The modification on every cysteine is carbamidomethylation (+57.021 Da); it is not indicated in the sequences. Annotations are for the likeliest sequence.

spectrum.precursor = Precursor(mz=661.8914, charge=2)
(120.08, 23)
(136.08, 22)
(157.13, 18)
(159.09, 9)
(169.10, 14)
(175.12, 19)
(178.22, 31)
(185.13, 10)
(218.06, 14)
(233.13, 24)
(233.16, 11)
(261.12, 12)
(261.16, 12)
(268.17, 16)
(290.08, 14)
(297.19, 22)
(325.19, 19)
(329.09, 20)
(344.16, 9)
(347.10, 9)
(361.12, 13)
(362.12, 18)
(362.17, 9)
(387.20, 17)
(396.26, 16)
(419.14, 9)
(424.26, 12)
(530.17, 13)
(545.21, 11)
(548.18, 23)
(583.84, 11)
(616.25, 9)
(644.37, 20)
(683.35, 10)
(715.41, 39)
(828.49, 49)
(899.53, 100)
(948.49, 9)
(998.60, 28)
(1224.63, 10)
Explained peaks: y1 175.12; y6 644.37; y7 715.41; y8 828.49; y9 899.53; y10 998.60; b4 325.19; b5 424.26; a4 297.19; a5 396.26; internal-PAV 268.17
Proposed sequence: VGPAVALAVEALGR - 99%
Modified residues: none
Molecular formula: C59H103N17O17
Monoisotopic mass: 1321.7718 Da
Mass error: -2.7 ppm
Share of listed intensity explained: 45%
Bond coverage: 6 of 13
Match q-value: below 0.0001
Protein match: Atrial natriuretic peptide receptor 2 (NPR2, P20594)
Position in protein: 45-58
Protein's organism: Homo sapiens

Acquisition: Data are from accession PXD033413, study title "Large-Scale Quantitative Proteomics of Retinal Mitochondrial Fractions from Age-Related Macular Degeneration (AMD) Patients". The sample material stems from Homo sapiens. Sample conditions: material: retinal pigment epithelium, organelle-enriched fraction; clinical group: early AMD (Minnesota Grading System stage 2). Digest: trypsin. Instrument of acquisition: Orbitrap Fusion Lumos.